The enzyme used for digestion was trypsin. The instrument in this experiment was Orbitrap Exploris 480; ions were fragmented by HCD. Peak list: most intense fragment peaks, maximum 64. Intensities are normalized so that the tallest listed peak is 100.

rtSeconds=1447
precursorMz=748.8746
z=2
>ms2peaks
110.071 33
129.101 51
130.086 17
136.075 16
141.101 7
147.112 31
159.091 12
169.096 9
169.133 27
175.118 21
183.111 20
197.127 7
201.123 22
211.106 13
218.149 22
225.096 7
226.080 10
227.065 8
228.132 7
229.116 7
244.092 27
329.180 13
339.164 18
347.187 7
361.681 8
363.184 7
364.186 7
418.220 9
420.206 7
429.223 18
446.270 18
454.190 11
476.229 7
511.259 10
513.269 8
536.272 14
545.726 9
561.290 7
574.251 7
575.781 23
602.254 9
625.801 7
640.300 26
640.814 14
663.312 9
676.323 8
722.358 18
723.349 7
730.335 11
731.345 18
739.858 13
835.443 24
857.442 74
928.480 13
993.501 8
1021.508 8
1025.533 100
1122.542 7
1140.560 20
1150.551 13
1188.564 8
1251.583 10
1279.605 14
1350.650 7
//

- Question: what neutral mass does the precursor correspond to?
  In daltons, 1495.735, from (m/z − 1.00728) × 2.

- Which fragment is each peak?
  110.071 [imm. H], 129.101 [y1-H2O], 130.086 [y1-NH3], 147.112 [y1], 159.091 [imm. W], 201.123 [y2-NH3], 218.149 [y2], 329.180 [y3-H2O], 347.187 [y3], 361.681 [b6++], 418.220 [b7++], 476.229 [y4], 511.259 [b8++], 575.781 [b9++], 640.300 [b10++], 722.358 [b6], 739.858 [prec-H2O++], 835.443 [b7], 1021.508 [b8], 1150.551 [b9], 1279.605 [b10], 1350.650 [b11]

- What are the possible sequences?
  IREGHELWEEAK
Match confidence: very high

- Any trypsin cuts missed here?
  Missed after R2; count 1.

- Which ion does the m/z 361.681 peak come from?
  The peak at m/z 361.681 is assigned to b6++, which represents the first 6 residues (IREGHE), charge 2+.